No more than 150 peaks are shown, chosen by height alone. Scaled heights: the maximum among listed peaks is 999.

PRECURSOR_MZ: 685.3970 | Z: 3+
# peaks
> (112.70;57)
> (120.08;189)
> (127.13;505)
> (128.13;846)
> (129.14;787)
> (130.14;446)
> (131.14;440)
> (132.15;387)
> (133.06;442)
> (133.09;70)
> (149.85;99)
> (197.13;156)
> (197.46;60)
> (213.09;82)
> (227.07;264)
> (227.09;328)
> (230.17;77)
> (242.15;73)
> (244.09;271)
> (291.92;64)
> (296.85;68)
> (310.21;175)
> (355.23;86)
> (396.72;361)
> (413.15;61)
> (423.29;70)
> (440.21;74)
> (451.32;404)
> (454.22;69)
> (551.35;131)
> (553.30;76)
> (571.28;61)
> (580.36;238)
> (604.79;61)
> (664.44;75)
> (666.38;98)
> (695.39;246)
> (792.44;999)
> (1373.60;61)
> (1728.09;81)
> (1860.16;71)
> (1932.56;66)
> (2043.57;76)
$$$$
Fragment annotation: tag reporter = 127.13, tag reporter = 128.13, tag reporter = 129.14, tag reporter = 130.14, tag reporter = 131.14, tag reporter = 132.15, int(PV) = 197.13, int(PD) = 213.09, int(LQ) = 242.15, b2 = 244.09, int(PVI) = 310.21, int(ILQ) = 355.23, y4++ = 396.72, int(PVIL) = 423.29, b4 = 440.21, y1 = 451.32, int(PVILQ) = 551.35, b5 = 553.30, y2 = 580.36, int(PVILQL) = 664.44, b6 = 666.38, y3 = 695.39, y4 = 792.44
Proposed sequence: DQPVILQLLEIPDEK[TMTpro] - 99%
Modifications: a TMTpro tag on K15
Monoisotopic mass: 2053.1632 Da
Backbone bonds with an ion: 8 of 14
Neutral mass: 2053.169 Da
Order not shown by the fragments: D1-Q2, P3-V4, Q7-I11

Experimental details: Digestion of the proteins employed trypsin. Analysis was carried out on Orbitrap Exploris 480. Fragments with a clear isotope pattern were recalculated as singly charged ions.